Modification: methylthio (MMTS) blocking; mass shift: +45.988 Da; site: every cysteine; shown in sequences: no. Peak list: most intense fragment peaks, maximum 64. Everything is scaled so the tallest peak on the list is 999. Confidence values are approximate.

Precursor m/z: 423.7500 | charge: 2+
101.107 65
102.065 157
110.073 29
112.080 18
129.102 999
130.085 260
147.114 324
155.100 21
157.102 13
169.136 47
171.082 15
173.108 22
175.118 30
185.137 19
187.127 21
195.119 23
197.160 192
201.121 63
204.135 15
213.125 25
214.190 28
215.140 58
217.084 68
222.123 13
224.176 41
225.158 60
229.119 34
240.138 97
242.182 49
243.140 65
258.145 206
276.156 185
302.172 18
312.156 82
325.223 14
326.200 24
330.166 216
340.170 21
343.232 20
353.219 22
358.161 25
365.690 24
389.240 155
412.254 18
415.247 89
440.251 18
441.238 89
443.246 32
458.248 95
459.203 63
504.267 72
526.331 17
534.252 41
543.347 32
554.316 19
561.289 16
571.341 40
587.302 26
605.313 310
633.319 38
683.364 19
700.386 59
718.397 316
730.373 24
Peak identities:
y1 +K: 147.114
y2 +E: 276.156
y3 +I: 389.240
y4 +D: 504.267
y5 +T: 605.313
y6 +L: 718.397
b2 +KL: 242.182
b3 +T: 343.232
b5 +DI: 571.341
b6 +E: 700.386
y1-H2O: 129.102
y1-NH3: 130.085
y2-H2O: 258.145
y5-H2O: 587.302
b2-H2O: 224.176
b2-NH3: 225.158
b3-H2O: 325.223
b4-H2O: 440.251
b4-NH3: 441.238
b5-NH3: 554.316
b6-NH3: 683.364
a1: 101.107
a2: 214.190
a5: 543.347
int(LT): 215.140
int(TD): 217.084
int(DI): 229.119
int(LTD-H2O): 312.156
int(LTD): 330.166
int(DIE): 358.161
int(LTDI): 443.246
Proposed peptides:
#1 KLTDIEK: 0.99
Precursor mass error: -0.5 ppm; Explained intensity: 74%; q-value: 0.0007; Observed mass: 845.485 Da

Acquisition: Sample source (organism): Solanum tuberosum. Conditions of this sample: material: tuber tissue. Cleavage enzyme: trypsin. What were the spectra measured on? Q Exactive.